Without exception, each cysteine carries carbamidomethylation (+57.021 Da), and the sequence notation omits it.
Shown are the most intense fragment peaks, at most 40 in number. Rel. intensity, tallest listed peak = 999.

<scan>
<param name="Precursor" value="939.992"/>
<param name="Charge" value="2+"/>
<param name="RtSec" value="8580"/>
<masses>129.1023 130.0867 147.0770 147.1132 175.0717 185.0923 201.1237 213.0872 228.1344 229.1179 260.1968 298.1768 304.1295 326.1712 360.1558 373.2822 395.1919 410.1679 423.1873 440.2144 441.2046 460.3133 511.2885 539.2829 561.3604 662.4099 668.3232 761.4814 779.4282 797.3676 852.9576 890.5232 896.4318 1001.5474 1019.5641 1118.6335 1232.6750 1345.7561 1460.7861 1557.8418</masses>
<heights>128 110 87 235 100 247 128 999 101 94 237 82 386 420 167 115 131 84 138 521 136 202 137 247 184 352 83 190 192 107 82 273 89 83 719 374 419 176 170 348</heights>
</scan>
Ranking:
* SSFPDLNVEEVTTSLLK (near certain, 99%)
Theoretical neutral mass: 1877.9622 Da; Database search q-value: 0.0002; Residues the ladder does not order: none
Marked peaks:
* 129.1023 = y1-H2O+
* 130.0867 = y1-NH3+
* 147.0770 = a2+
* 147.1132 = y1+
* 175.0717 = b2+
* 185.0923 = internal PD-CO
* 201.1237 = internal VT
* 213.0872 = internal PD
* 228.1344 = internal LN
* 229.1179 = internal DL
* 260.1968 = y2+
* 304.1295 = b3-H2O+
* 326.1712 = internal PDL
* 360.1558 = internal FPD
* 373.2822 = y3+
* 440.2144 = internal PDLN
* 460.3133 = y4+
* 539.2829 = internal PDLNV
* 561.3604 = y5+
* 662.4099 = y6+
* 668.3232 = internal PDLNVE
* 761.4814 = y7+
* 779.4282 = y14++
* 852.9576 = y15++
* 890.5232 = y8+
* 1001.5474 = y9-H2O+
* 1019.5641 = y9+
* 1118.6335 = y10+
* 1232.6750 = y11+
* 1345.7561 = y12+
* 1460.7861 = y13+
* 1557.8418 = y14+

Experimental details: The study covers Caenorhabditis elegans and Homo sapiens. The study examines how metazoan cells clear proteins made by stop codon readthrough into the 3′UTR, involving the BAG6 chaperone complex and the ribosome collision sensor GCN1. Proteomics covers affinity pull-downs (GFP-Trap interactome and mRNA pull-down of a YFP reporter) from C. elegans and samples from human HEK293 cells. The protease used was trypsin. The mass spectrometer used was Q Exactive HF, with HCD as the fragmentation method.